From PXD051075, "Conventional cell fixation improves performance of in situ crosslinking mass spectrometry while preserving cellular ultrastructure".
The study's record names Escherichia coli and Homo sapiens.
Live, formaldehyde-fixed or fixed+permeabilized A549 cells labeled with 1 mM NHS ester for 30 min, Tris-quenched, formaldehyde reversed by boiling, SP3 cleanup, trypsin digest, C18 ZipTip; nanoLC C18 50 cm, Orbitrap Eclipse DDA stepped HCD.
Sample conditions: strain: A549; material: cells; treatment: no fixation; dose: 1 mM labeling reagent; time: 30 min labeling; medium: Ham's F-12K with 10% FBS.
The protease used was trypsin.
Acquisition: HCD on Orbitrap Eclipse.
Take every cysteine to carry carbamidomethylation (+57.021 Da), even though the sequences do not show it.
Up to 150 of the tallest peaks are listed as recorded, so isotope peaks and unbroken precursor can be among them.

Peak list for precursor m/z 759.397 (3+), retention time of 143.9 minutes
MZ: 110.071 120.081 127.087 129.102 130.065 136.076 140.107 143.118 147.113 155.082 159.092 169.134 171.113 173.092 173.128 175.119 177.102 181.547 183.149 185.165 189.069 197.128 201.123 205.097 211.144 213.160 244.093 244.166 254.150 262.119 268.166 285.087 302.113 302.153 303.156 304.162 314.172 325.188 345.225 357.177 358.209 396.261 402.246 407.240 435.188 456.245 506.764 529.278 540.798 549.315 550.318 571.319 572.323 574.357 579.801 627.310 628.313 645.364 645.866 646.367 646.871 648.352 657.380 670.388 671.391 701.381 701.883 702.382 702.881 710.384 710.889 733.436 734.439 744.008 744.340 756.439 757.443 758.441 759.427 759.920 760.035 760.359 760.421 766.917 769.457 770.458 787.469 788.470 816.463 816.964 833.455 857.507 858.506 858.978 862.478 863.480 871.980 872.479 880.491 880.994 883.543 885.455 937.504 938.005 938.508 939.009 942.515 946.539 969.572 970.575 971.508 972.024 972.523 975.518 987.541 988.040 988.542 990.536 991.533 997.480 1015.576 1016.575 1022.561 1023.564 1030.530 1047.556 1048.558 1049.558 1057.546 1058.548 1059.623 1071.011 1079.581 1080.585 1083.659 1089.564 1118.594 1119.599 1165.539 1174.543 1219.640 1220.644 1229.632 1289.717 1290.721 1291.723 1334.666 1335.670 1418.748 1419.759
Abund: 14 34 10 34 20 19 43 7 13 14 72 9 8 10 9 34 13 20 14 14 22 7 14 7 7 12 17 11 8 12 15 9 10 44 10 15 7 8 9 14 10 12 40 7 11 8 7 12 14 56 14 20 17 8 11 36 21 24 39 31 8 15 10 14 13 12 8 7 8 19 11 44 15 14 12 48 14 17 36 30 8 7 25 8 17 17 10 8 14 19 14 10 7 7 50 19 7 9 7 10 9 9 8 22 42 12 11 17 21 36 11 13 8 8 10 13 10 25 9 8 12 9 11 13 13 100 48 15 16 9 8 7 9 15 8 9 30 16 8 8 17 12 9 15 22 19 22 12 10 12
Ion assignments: {"120.081": "F immonium", "127.087": "a2", "155.082": "b2", "159.092": "W immonium", "175.119": "y1", "262.119": "int. FGG", "268.166": "b3", "345.225": "y3", "396.261": "b4", "402.246": "y4", "529.278": "b9^2", "549.315": "y5", "550.318": "y5 13C", "579.801": "b10^2", "733.436": "y6", "734.439": "y6 13C", "756.439": "b7", "757.443": "b7 13C", "862.478": "y7", "863.480": "y7 13C", "942.515": "b8", "990.536": "y8", "991.533": "y8 13C", "1030.530": "y9-NH3", "1047.556": "y9", "1048.558": "y9 13C", "1049.558": "y9 13C2", "1057.546": "b9", "1058.548": "b9 13C", "1118.594": "y10", "1119.599": "y10 13C", "1219.640": "y11", "1220.644": "y11 13C", "1229.632": "b11", "1334.666": "y12", "1335.670": "y12 13C"}
Best candidate: GPIKFNVWDTAGQEK(+56.03)FGGLR
Estimated probability: 90%
Elemental formula: C105H158N28O29; Share of listed intensity explained: 36%; Bond coverage: 15 of 19; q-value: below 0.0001; Protein: GTP-binding nuclear protein Ran (RAN, P62826); Location: 57-76; Organism: Homo sapiens; Residues whose order the peaks leave open: G1-P2, F5-V7, G18-L19